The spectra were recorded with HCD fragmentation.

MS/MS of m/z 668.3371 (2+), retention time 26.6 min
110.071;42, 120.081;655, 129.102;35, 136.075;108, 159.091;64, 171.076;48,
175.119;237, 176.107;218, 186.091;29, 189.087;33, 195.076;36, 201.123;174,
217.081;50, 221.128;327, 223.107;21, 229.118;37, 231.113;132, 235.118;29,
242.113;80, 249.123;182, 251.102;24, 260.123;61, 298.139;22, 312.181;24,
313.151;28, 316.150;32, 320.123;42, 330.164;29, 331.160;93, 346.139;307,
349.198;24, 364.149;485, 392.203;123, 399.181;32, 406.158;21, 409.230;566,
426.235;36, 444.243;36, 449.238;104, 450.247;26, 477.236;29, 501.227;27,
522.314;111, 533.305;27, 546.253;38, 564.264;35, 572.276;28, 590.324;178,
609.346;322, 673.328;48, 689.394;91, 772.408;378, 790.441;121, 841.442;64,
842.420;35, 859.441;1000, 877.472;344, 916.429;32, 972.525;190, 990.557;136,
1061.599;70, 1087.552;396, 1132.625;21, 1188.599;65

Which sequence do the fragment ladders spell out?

The precursor has m/z 668.3371 and charge 2+, which gives a neutral mass of 1334.660 Da.

y ladder as read from the C-terminus, with water plus a proton (19.018) as the base:
y1 175.119: +156.101 = R
y2 312.181: +137.062 = H
y3 409.230: +97.049 = P
y4 522.314: +113.084 = L/I
y5 609.346: +87.032 = S
y6 772.408: +163.062 = Y
y7 859.441: +87.033 = S
y8 972.525: +113.084 = L/I
y9 1087.552: +115.027 = D
y10 1188.599: +101.047 = T
Beyond the last y ion, up to the whole peptide (MH+): 147.07 = F

From the N-terminus, the b series, with one proton (1.007) as its origin:
b2 249.123: +248.116 = possibly F + T (order not shown)
b3 364.149: +115.026 = D
b4 477.236: +113.087 = L/I
b5 564.264: +87.028 = S

FTDISYSIPHR is the matched peptide, and its calculated mass is 1334.662 Da. Caveat: nothing in these steps tells L from I.

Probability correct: 99%
Explained peaks:
immonium H: 110.071
immonium F: 120.081
immonium Y: 136.075
y1+: 175.119
internal TD-CO: 189.087
internal IS: 201.123
internal TD: 217.081
a2+: 221.128
internal SY-CO: 223.107
internal DI: 229.118
b2-H2O+: 231.113
internal PH: 235.118
b2+: 249.123
internal SY: 251.102
internal DIS-H2O: 298.139
y2+: 312.181
internal DIS: 316.150
internal TDI: 330.164
b3-H2O+: 346.139
b3+: 364.149
y3-NH3+: 392.203
y3+: 409.230
a4+: 449.238
b4+: 477.236
y4+: 522.314
b5-H2O+: 546.253
b5+: 564.264
b10-H2O++: 572.276
y5+: 609.346
y6+: 772.408
y7-NH3+: 842.420
y7+: 859.441
y8+: 972.525
y9+: 1087.552
y10+: 1188.599